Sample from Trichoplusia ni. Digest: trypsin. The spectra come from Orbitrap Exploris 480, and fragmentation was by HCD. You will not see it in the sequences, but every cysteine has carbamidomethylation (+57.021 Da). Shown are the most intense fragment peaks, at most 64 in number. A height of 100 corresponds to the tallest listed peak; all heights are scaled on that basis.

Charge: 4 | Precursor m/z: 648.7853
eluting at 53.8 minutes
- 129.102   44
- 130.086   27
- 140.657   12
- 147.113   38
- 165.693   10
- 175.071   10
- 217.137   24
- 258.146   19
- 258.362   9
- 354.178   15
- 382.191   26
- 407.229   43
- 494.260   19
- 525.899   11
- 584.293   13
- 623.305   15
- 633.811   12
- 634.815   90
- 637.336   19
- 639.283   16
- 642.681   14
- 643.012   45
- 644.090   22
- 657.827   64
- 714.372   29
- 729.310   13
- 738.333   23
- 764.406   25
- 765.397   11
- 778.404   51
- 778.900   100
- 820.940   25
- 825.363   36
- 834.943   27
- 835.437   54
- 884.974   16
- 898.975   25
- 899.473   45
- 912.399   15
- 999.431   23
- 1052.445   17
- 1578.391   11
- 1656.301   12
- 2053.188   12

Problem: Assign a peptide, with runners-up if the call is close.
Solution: MIHSMEWHPQQTSSSSDESPYK
Certainty: 0.99

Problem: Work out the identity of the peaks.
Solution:
y1 147.11
y3 407.23
y4 494.26
y5 623.31
y6 738.33
y7 825.36
y8 912.40
y9 999.43
b3 382.19
b6 729.31
b8 1052.45
b10^2+ 639.28
y1-H2O 129.10
y1-NH3 130.09
a2 217.14
int(PQQ) 354.18

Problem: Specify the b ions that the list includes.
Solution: b3, b6, b8 and b10.